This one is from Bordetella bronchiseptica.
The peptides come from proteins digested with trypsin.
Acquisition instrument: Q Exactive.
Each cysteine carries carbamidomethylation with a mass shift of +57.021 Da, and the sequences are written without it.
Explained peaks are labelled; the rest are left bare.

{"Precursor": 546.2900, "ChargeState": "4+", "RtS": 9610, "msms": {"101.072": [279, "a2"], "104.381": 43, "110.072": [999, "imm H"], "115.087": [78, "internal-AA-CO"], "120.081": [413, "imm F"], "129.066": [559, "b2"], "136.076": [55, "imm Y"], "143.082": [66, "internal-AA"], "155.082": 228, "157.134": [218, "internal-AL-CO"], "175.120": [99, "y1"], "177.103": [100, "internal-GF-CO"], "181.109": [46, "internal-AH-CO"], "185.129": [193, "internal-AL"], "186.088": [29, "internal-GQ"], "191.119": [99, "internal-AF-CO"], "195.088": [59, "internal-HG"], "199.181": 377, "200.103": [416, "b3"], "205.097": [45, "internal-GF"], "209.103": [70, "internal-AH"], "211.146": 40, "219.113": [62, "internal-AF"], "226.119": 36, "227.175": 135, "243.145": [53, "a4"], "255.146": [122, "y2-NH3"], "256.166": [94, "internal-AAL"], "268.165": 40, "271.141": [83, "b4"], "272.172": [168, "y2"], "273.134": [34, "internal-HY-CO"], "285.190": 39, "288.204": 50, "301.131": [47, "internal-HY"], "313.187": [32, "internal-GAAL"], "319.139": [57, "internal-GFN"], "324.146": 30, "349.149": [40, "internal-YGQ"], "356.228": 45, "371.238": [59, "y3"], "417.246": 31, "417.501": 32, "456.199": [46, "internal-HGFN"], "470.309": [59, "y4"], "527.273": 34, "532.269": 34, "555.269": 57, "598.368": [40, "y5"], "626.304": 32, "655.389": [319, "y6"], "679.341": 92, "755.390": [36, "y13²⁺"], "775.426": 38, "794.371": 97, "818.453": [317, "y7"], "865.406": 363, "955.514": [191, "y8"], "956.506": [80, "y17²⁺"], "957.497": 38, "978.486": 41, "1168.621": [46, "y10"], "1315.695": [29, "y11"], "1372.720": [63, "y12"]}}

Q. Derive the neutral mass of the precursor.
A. That works out to 2181.131 Da: (m/z − 1.00728) × 4.

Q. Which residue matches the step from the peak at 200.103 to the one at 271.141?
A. A residue mass of 71.037, that of alanine (A), matches the observed gap of 71.038.

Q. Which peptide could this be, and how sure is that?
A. AGAALAFAHGFNVHYGQVVPR (confident)

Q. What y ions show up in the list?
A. y1, y2, y3, y4, y5, y6, y7, y8, y10, y11, y12, y13 and y17.

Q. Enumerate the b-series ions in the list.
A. b2, b3 and b4.

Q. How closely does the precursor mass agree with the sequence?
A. That is an error of +3.5 ppm, since the calculated m/z is 546.2881.

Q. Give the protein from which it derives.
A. Ketol-acid reductoisomerase (NADP(+)) (ilvC, Q7WCP6), residues 99 to 119.